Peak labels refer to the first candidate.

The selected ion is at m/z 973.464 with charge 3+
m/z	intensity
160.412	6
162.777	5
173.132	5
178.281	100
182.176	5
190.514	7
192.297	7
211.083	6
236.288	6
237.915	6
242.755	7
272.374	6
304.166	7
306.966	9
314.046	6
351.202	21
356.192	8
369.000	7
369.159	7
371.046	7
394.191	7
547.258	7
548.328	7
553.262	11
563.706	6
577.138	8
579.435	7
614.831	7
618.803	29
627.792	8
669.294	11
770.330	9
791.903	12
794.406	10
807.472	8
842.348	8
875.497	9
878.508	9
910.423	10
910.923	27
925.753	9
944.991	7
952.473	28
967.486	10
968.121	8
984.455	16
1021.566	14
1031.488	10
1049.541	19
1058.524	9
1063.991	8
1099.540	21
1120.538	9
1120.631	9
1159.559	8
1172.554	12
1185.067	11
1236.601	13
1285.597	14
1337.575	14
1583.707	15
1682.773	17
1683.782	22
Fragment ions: 351.202 is y3, 553.262 is y5, 794.406 is y7, 952.473 is y9, 1099.540 is y10, 1236.601 is y11, 618.803 is y11++, 1337.575 is b12, 669.294 is b12++, 1583.707 is b14, 1682.773 is b15, 910.423 is b16++, 1683.782 is b15 isotope
Shortlist:
1. GFGFIERENGDDVFVHFSAIQSDGFK (fairly high)
Mods: none
Elemental formula: C133H188N34O41
Matched intensity: 30%
Cleavages seen: 8 of 25
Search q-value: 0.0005
From protein: Cold shock protein CspC (cspC, P39158)
Position in protein: 14-39
Species: Bacillus subtilis
Residues the ladder does not order: G1-D12, V13-F14, S18-A19, I20-Q21, S22-D23, G24-K26

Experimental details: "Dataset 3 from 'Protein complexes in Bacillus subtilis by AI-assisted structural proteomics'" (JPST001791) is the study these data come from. Source species: Bacillus subtilis subsp. subtilis str. 168. Experimental condition: strain: 168; material: cells, soluble proteome; treatment: in-cell crosslinking with DSSO; extract: crosslinked peptides enriched by cation exchange and size exclusion chromatography. Proteolytic enzyme: trypsin. MS/MS acquired on Orbitrap Fusion Lumos.